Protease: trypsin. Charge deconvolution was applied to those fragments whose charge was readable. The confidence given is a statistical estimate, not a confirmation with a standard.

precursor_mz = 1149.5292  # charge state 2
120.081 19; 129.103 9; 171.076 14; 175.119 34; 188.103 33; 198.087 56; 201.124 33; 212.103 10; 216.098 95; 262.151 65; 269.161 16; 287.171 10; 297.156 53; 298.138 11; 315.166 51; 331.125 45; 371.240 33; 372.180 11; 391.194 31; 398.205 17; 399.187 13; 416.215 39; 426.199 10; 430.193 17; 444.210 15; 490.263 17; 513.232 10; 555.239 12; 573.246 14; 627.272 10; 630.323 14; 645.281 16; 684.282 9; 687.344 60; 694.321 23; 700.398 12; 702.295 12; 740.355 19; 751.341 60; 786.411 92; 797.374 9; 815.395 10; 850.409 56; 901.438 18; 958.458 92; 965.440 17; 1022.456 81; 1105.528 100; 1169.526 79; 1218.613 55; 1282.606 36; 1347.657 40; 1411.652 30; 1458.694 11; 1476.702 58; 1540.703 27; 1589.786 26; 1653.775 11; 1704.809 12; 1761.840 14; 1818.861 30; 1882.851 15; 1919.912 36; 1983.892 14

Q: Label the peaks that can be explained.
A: y11-CH4SO 1105.528 | b2 216.098 | y10-CH4SO 958.458 | y8-CH4SO 786.411 | y10 1022.456 | y11 1169.526 | y2 262.151 | y7 751.341 | y7-CH4SO 687.344 | y14-CH4SO 1476.702 | b2-H2O 198.087 | y8 850.409 | y12-CH4SO 1218.613 | b3-H2O 297.156 | b3 315.166 | int(TGGD) 331.125 | y13-CH4SO 1347.657 | b4 416.215 | y12 1282.606 | y1 175.119 | a2 188.103 | int(TV) 201.124 | y3 391.194 | y18-CH4SO 1818.861 | y13 1411.652 | y14 1540.703 | y15-CH4SO 1589.786 | y6 694.321 | b8-H2O 740.355 | F immonium 120.081 | y9-CH4SO 901.438 | b4-H2O 398.205 | y9 965.440 | y4 490.263 | b7 645.281 | y18 1882.851 | y17-CH4SO 1761.840 | y6-CH4SO 630.323 | y19 1983.892 | b4-NH3 399.187 | y16-CH4SO 1704.809 | b3-NH3 298.138 | y15 1653.775 | a3 287.171 | b7-H2O 627.272 | b6-NH3 513.232

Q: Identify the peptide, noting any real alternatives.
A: NTVTGGDIEELFGDVGGM(ox)VESR - 0.99

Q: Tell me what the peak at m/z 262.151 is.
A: m/z 262.151 = y2; the last 2 residues (SR), charge 1+.

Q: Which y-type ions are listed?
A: y1, y2, y3, y4, y6, y7, y8, y9, y10, y11, y12, y13, y14, y15, y18 and y19.

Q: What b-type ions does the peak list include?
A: b2, b3, b4 and b7.

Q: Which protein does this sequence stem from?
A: Polymerase delta-interacting protein 3 isoform X1 (LOC118266647, A0A9R0D0H4, Spodoptera frugiperda), residues 278 to 299.